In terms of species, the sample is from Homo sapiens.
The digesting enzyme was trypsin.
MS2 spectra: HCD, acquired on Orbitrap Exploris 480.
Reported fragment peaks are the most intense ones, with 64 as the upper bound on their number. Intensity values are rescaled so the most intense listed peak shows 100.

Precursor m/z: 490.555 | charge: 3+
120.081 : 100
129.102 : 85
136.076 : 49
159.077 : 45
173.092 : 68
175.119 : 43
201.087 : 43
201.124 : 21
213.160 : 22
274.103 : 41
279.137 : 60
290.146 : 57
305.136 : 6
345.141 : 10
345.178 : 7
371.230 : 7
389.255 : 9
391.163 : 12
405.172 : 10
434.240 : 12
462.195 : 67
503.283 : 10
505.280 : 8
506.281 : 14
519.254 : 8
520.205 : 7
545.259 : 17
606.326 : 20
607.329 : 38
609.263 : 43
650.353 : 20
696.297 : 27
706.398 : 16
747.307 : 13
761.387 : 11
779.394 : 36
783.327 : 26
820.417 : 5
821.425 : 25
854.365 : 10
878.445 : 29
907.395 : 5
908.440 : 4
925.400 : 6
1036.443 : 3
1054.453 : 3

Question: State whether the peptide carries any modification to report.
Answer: No.

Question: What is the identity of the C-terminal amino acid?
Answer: Arginine (R)

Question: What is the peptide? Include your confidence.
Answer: LSSQEAASSFGDDR - 99%

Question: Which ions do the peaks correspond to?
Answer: Imm-F 120.081 | y_1 175.119 | b_2 201.124 | y_2 290.146 | y_5++ 305.136 | internal-SQE 345.141 | y_3 405.172 | y_4 462.195 | b_5 545.259 | y_5 609.263 | y_6 696.297 | y_7 783.327 | y_8 854.365 | y_9-H2O 907.395 | y_9 925.400 | y_10-H2O 1036.443 | y_10 1054.453

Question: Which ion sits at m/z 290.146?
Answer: The signal at m/z 290.146 corresponds to y_2, namely the last 2 residues (DR), charge 1+.

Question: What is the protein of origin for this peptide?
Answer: Propionyl-CoA carboxylase alpha chain, mitochondrial (PCCA, P05165), residues 244 to 257.

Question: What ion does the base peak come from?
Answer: m/z 120.081: Imm-F, the immonium ion of phenylalanine.